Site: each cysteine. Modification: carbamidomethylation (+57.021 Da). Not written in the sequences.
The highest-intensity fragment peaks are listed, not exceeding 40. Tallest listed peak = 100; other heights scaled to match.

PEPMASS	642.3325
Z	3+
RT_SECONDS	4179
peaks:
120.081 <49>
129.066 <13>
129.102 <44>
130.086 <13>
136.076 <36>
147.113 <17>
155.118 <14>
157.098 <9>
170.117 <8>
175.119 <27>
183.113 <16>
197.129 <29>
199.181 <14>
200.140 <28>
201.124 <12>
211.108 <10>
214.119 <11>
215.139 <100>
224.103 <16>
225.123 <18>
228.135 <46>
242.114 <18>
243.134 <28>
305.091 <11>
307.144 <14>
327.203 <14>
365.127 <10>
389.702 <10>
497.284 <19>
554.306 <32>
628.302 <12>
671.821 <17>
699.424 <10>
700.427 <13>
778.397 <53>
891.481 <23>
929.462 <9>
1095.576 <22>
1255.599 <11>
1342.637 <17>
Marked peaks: y1 +R at 175.119; y4 +PPQ at 497.284; y5 +G at 554.306; y7 +HS at 778.397; y7 2+ at 389.702; y8 +L at 891.481; y10 +GF at 1095.576; y11 +C at 1255.599; y11 2+ at 628.302; y12 +S at 1342.637; y12 2+ at 671.821; b2 +EI at 243.134; b2-H2O at 225.123; a2 at 215.139; int(LS-H2O) at 183.113; int(IN-CO) at 200.140; int(LS) at 201.124; int(SGP-H2O) at 224.103; int(IN) at 228.135; int(SGP) at 242.114; int(SCG) at 305.091; int(CGF) at 365.127; F immonium at 120.081
Proposed peptide: EIINLSCGFLHSGPPQR - fairly confident
Mods: only the fixed ones; Molecular formula: C84H133N25O25S; Precursor error: +6.8 ppm; Share of listed intensity explained: 68%; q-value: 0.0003; Neutral mass: 1923.976 Da; Residues whose order the peaks leave open: E1-I2, I3-L5, G8-F9, H11-S12, P14-Q16

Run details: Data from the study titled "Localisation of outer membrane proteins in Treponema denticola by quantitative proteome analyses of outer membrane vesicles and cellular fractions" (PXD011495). The sample comes from Treponema denticola ATCC 35405. Conditions of this sample: strain: ATCC 35405. Enzymatic digestion was performed using trypsin. Fragmentation: HCD; instrument: Q Exactive.